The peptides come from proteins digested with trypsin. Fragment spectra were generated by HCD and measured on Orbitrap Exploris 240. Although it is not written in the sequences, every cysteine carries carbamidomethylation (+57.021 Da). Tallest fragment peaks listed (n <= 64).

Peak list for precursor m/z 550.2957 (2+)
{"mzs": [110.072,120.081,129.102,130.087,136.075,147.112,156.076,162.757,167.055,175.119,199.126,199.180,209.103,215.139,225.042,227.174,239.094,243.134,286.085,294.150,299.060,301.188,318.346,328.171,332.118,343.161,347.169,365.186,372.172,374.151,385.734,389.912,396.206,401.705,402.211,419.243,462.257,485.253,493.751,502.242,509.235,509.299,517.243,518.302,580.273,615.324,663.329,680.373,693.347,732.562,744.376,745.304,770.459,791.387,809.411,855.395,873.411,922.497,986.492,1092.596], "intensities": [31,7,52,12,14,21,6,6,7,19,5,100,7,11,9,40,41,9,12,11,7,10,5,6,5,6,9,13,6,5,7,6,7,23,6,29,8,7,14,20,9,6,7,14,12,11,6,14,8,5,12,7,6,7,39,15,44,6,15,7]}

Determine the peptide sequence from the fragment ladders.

The precursor's neutral mass is 1098.577 Da, given m/z 550.2957 and charge 2+.

y series, read from the C-terminus, starting from water plus a proton (19.018):
y1 147.112: +128.094 = K
y2 294.150: +147.038 = M(+15.99)
y3 365.186: +71.036 = A
y4 502.242: +137.056 = H
y5 615.324: +113.082 = L/I
y6 744.376: +129.052 = E
y7 873.411: +129.035 = E
y8 986.492: +113.081 = L/I
From the last y ion up to MH+: 113.09 = L/I

b ladder, read from the N-terminal end, beginning with a proton (1.007):
b2 227.174: +226.167 = possibly L/I + L/I
b4 485.253: +258.079 = possibly E + E

Spectrum assigned to LLEEIHAM[Oxidation]K (calc. 1098.574 Da). Caveat: nothing in these steps tells L from I.

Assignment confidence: 99%
Assignments:
mz,ion
110.072,immonium H
129.102,y1-H2O
130.087,y1-NH3
147.112,y1
199.180,a2
209.103,int(HA)
215.139,int(LE-CO)
227.174,b2
243.134,int(LE)
294.150,y2
301.188,y3-CH4SO
365.186,y3
485.253,b4
493.751,y8^2+
502.242,y4
509.235,int(EEIH)
615.324,y5
680.373,y6-CH4SO
744.376,y6
809.411,y7-CH4SO
855.395,y7-H2O
873.411,y7
922.497,y8-CH4SO
986.492,y8